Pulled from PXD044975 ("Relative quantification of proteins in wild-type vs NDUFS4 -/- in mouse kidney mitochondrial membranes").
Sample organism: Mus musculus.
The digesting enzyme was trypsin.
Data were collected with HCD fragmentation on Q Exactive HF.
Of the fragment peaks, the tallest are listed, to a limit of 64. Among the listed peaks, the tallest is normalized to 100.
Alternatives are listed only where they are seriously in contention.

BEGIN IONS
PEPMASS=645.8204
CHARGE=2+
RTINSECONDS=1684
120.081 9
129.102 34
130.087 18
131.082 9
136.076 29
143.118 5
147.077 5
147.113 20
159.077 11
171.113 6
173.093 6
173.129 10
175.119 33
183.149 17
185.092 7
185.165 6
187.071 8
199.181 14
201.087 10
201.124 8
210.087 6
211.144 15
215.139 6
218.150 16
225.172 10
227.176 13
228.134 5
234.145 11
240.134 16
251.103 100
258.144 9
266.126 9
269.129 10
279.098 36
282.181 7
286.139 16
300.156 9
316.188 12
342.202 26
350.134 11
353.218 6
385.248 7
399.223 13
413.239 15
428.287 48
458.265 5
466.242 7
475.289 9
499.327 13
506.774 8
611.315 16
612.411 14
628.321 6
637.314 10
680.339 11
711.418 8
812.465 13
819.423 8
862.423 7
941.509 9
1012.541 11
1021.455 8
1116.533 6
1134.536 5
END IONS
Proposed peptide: DYAETVHQLSK (0.99)
Error: +0.8 ppm
Backbone bonds with an ion: 7 of 10
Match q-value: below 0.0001
Protein: Spectrin beta chain, non-erythrocytic 1 (Sptbn1, Q62261)
Residues: 1643-1653
Measured neutral mass: 1289.626 Da
Ion assignments: 129.102 is y1-H2O, 130.087 is y1-NH3, 136.076 is Imm-Y, 147.113 is y1, 234.145 is y2, 251.103 is a2, 279.098 is b2, 350.134 is b3, 458.265 is y4-NH3, 466.242 is int. TVHQ, 475.289 is y4, 506.774 is y9^2, 637.314 is precursor-NH3^2, 711.418 is y6, 812.465 is y7, 941.509 is y8, 1012.541 is y9